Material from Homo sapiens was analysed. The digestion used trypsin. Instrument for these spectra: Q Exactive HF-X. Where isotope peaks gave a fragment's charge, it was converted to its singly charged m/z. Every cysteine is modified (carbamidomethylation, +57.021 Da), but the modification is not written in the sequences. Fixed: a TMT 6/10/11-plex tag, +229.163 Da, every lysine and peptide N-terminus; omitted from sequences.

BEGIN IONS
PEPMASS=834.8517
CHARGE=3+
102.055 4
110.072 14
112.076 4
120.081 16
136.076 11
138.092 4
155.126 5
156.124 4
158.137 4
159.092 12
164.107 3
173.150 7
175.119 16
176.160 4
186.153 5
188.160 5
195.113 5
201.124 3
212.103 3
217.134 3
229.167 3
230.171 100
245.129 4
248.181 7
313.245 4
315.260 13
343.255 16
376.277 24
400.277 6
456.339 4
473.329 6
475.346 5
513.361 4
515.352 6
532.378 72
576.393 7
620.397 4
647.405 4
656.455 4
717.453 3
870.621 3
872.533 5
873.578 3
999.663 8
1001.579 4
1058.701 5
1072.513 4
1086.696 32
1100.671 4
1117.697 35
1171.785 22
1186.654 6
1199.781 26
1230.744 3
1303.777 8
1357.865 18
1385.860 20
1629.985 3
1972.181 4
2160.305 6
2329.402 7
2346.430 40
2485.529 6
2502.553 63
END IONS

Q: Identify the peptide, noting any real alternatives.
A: IGIKESLWPFLIDKR
Posterior probability: 99%

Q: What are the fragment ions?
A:
* 102.055 = immonium E
* 120.081 = immonium F
* 159.092 = immonium W
* 175.119 = y1
* 201.124 = SL internal
* 217.134 = PF-CO internal
* 230.171 = tag ion
* 245.129 = PF internal
* 315.260 = a1
* 343.255 = b1
* 400.277 = b2
* 513.361 = b3
* 515.352 = y2-NH3
* 532.378 = y2
* 647.405 = y3
* 870.621 = b4
* 873.578 = y5
* 999.663 = b5
* 1058.701 = a6
* 1086.696 = b6
* 1100.671 = y7-NH3
* 1117.697 = y7
* 1171.785 = a7
* 1199.781 = b7
* 1303.777 = y8
* 1357.865 = a8
* 1385.860 = b8
* 1629.985 = b10
* 1972.181 = y12-H2O
* 2160.305 = y14
* 2502.553 = precursor

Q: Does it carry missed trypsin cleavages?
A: 2 found, after K4 and K14.

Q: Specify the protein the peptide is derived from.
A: Methionine adenosyltransferase 2 subunit beta (MAT2B, Q9NZL9), residues 313 to 327.